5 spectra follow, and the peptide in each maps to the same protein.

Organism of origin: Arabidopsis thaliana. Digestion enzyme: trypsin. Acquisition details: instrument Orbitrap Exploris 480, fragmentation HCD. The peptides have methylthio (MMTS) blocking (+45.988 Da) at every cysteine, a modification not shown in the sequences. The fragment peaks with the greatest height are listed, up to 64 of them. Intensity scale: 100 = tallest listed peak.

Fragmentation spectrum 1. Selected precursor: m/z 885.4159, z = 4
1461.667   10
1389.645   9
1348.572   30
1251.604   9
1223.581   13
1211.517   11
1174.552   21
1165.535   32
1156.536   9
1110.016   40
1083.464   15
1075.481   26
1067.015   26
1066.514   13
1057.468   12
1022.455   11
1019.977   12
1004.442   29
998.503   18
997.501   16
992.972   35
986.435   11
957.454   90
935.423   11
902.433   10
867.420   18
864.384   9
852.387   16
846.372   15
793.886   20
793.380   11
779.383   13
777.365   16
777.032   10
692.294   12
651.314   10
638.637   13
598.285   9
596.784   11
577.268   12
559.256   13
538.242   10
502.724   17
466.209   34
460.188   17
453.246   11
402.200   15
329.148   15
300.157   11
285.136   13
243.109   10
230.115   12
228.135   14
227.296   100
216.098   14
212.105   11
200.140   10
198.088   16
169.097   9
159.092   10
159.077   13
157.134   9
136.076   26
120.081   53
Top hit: TGTSMVDTAASAVQSFAPINQIHQHLCAFHFY (prob. 0.99)
Peak annotations:
imm F	120.081
imm Y	136.076
b2	159.077
AP internal	169.097
QS-H2O internal	198.088
VQ-CO internal	200.140
AAS-H2O internal	212.105
QS internal	216.098
VQ internal	228.135
AAS internal	230.115
NQ internal	243.109
FH internal	285.136
y2	329.148
PINQ internal	453.246
b5-H2O	460.188
y3	466.209
b6-H2O	559.256
b6	577.268
y15^3	638.637
b7	692.294
b9-H2O	846.372
y13^2	852.387
b9	864.384
b10	935.423
y15^2	957.454
y16^2	992.972
b11-H2O	1004.442
b11	1022.455
y17^2	1066.514
y17^2 M+1	1067.015
b12-H2O	1075.481
y8	1083.464
y18^2	1110.016
y19-NH3^2	1165.535
b13-H2O	1174.552
y9	1211.517
y20^2	1223.581
y10	1348.572
b15-H2O	1389.645
y11	1461.667

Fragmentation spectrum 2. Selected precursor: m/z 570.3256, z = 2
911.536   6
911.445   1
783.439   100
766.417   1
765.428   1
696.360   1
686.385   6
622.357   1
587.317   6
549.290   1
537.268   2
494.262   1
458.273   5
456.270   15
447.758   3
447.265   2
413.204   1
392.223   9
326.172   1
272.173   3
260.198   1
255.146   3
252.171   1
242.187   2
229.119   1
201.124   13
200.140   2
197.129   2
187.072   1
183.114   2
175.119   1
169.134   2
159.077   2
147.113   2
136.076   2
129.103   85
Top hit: DIKPVESVPR (prob. 0.99)
Peak annotations:
PV-CO internal	169.134
y1	175.119
PV internal	197.129
a2	201.124
b2	229.119
IK internal	242.187
y2-NH3	255.146
y2	272.173
PVE internal	326.172
y7^2	392.223
PVES internal	413.204
y8-H2O^2	447.265
y8-NH3^2	447.758
y8^2	456.270
y4	458.273
y5	587.317
y6	686.385
y7-H2O	765.428
y7-NH3	766.417
y7	783.439
y8	911.536

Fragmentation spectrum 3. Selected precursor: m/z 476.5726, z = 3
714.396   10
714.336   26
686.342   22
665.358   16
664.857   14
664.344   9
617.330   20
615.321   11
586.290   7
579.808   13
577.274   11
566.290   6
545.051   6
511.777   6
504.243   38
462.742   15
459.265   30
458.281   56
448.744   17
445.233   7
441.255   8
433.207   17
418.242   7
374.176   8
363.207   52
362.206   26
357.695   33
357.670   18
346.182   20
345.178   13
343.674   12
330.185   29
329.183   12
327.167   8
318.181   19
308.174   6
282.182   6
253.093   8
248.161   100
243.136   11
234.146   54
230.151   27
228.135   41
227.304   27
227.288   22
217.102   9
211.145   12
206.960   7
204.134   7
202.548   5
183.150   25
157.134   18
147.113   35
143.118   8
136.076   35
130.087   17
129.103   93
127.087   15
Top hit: GPDHGIHPLAN[+0.9840]GGGK (prob. 0.98)
Peak annotations:
a2	127.087
y1-H2O	129.103
y1-NH3	130.087
y1	147.113
y2	204.134
y5^2	217.102
PLA internal	282.182
HGI internal	308.174
y4	318.181
b7^2	357.670
y8^2	357.695
y5	433.207
HGIH internal	445.233
b9^2	462.742
y6	504.243
b6	577.274
y12^2	579.808
y7	617.330
a7	686.342
b7	714.336

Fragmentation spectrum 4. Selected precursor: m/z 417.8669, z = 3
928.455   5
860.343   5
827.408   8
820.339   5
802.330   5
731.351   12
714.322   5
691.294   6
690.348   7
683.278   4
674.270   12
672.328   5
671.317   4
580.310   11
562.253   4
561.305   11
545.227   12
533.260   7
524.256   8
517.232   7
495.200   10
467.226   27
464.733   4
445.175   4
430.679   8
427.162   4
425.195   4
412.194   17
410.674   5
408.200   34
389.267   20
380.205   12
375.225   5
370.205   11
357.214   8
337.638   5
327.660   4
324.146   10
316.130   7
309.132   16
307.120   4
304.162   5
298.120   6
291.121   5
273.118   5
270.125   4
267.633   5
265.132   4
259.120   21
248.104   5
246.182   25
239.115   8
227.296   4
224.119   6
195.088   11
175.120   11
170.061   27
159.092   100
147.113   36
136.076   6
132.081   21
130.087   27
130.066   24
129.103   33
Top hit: WHTHEWEVK (prob. 0.99)
Peak annotations:
y1-H2O	129.103
y1-NH3	130.087
y1	147.113
imm W	159.092
y2	246.182
b2	324.146
y3-H2O	357.214
y3	375.225
parent-NH3^3	412.194
b3	425.195
EWE-H2O internal	427.162
EWE internal	445.175
y7^2	464.733
y8-H2O^2	524.256
y8^2	533.260
y4	561.305
b4	562.253
y5	690.348
b5	691.294
y6	827.408
y7	928.455

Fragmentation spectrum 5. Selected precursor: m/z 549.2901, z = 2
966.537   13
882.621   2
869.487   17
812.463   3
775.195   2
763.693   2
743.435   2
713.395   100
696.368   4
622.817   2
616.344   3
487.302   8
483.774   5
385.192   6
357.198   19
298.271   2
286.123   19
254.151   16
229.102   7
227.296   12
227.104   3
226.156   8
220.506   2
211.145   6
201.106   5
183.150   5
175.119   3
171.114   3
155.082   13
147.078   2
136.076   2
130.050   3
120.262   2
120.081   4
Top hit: MPGVPEAIQR (prob. 0.99)
Peak annotations:
PG internal	155.082
y1	175.119
a2	201.106
PE internal	227.104
b2	229.102
PGV internal	254.151
b3	286.123
y6^2	357.198
b4	385.192
y9^2	483.774
y4	487.302
y5	616.344
y6-NH3	696.368
y6	713.395
y7	812.463
y8	869.487
y9	966.537

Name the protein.
Oil body-associated protein 1A (OBAP1A, Q9ZVY7).

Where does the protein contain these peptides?
TGTSMVDTAASAVQSFAPINQIHQHLCAFHFY (22-53), WHTHEWEVK (112-120), MPGVPEAIQR (126-135), GPDHGIHPLANGGGK (205-219), DIKPVESVPR (229-238).

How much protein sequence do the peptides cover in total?
The coverage comes to 76 of 241 residues, or 32%.